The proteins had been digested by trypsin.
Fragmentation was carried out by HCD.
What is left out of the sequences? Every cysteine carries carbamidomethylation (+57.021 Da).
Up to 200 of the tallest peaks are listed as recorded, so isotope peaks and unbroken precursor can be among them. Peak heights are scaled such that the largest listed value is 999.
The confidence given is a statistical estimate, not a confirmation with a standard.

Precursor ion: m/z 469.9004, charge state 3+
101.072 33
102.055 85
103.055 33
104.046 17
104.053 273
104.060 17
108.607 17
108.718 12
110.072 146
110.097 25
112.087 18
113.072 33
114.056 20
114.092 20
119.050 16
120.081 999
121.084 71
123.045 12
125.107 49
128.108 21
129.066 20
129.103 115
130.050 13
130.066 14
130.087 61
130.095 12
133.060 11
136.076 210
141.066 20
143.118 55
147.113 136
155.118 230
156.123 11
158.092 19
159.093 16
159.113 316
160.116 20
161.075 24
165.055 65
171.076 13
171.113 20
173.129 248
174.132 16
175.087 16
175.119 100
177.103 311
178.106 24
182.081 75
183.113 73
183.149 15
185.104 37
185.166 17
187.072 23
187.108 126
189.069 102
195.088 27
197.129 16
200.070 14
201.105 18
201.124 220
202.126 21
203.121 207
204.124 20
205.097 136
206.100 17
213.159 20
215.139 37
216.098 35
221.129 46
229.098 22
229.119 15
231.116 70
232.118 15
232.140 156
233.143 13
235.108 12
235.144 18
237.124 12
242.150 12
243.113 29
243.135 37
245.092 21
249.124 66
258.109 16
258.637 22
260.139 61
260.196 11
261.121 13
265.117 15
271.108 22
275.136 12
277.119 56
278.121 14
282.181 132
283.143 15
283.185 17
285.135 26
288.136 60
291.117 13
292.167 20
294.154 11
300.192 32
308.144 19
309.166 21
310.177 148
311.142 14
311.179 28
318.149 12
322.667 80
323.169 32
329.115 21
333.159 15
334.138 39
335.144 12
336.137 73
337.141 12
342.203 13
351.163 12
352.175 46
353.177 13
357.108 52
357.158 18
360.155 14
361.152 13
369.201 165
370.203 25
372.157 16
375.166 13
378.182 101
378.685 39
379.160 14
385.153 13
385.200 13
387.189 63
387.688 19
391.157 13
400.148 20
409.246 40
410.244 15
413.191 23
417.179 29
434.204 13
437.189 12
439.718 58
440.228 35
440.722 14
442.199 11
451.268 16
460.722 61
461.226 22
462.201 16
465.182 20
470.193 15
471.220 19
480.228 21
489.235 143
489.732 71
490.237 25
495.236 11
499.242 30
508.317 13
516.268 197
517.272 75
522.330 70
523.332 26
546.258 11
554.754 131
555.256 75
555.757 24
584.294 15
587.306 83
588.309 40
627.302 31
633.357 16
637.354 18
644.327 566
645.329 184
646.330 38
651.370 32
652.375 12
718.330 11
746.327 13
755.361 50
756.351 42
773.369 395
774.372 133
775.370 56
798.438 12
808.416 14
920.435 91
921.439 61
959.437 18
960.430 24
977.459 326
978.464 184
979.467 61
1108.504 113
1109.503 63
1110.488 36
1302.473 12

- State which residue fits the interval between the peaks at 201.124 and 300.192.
  Gap: 99.068 | Match: valine (V) | Residue mass: 99.068

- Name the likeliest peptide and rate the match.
  LSVMGFEGAFHGR (confidence 99%)

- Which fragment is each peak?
  101.07  int(GA-CO)
102.06  imm(E)
104.05  imm(M)
110.07  imm(H)
112.09  imm(R-NH3)
120.08  imm(F)
121.08  imm(F) M+1
129.07  int(GA)
158.09  y1-NH3
159.11  int(SV-CO)
160.12  int(SV-CO) M+1
161.08  int(MG-CO)
173.13  a2
174.13  a2 M+1
175.12  y1
177.10  int(GF-CO)
178.11  int(GF-CO) M+1
183.11  b2-H2O
185.10  y3++
187.07  int(EG)
187.11  int(SV)
189.07  int(MG)
195.09  int(HG)
201.12  b2
202.13  b2 M+1
203.12  int(VM-CO)
204.12  int(VM-CO) M+1
205.10  int(GF)
206.10  int(GF) M+1
231.12  int(VM)
232.12  int(VM) M+1
232.14  y2
233.14  y2 M+1
249.12  int(FE-CO)
258.11  int(EGA)
258.64  y4++
277.12  int(FE)
278.12  int(FE) M+1
282.18  b3-H2O
283.19  b3-H2O M+1
285.14  int(FH)
288.14  int(VMG)
294.15  y5++
300.19  b3
318.15  int(SVM)
322.67  y6++
323.17  y6++ M+1
334.14  int(GFE)
335.14  int(GFE) M+1
336.14  int(MGF)
337.14  int(MGF) M+1
352.18  y3-NH3
353.18  y3-NH3 M+1
369.20  y3
370.20  y3 M+1
378.18  y7-H2O++
378.69  y7-H2O++ M+1
387.19  y7++
387.69  y7++ M+1
413.19  int(GAFH)
460.72  y8++
461.23  y8++ M+1
465.18  int(MGFE)
480.23  y9-H2O++
489.24  y9++
489.73  y9++ M+1
490.24  y9++ M+2
499.24  y4-NH3
516.27  y4
517.27  y4 M+1
554.75  y10++
555.26  y10++ M+1
555.76  y10++ M+2
587.31  y5
588.31  y5 M+1
627.30  y6-NH3
644.33  y6
645.33  y6 M+1
646.33  y6 M+2
755.36  y7-H2O
773.37  y7
774.37  y7 M+1
775.37  y7 M+2
920.44  y8
921.44  y8 M+1
960.43  y9-NH3
977.46  y9
978.46  y9 M+1
979.47  y9 M+2
1108.50  y10
1109.50  y10 M+1